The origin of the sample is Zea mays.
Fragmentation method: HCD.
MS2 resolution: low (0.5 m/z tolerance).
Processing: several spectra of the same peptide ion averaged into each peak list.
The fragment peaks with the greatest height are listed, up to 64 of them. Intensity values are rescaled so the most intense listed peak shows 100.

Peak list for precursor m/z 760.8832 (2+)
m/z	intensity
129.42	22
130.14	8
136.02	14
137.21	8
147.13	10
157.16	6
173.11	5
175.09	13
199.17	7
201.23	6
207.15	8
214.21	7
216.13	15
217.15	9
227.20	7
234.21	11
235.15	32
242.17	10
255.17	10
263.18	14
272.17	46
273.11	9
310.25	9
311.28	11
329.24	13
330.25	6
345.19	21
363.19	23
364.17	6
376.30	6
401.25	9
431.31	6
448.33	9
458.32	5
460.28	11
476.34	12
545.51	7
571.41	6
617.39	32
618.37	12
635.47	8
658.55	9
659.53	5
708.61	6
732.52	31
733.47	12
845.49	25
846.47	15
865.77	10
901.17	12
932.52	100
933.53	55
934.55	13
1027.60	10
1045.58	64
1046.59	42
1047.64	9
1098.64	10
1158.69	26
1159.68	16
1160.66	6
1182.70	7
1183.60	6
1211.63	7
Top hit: FSQLLSLDSEEPR
Chance of being right: 0.99
Also possible: none close
Formula: C66H105N17O24; Matched intensity: 66%; Order not shown by the fragments: F1-S2, S9-E10
Ion assignments:
y1 +R	175.09
y2 +P	272.17
y3 +E	401.25
y5 +SE	617.39
y6 +D	732.52
y7 +L	845.49
y8 +S	932.52
y9 +L	1045.58
y10 +L	1158.69
b2 +FS	235.15
b3 +Q	363.19
b4 +L	476.34
y1-H2O	157.16
y2-NH3	255.17
y9-H2O	1027.60
b3-H2O	345.19
b4-H2O	458.32
b5-H2O	571.41
a2	207.15
a4	448.33
b3 iso1	364.17
y5 iso1	618.37
y6 iso1	733.47
y7 iso1	846.47
y8 iso1	933.53
y9 iso1	1046.59
y10 iso1	1159.68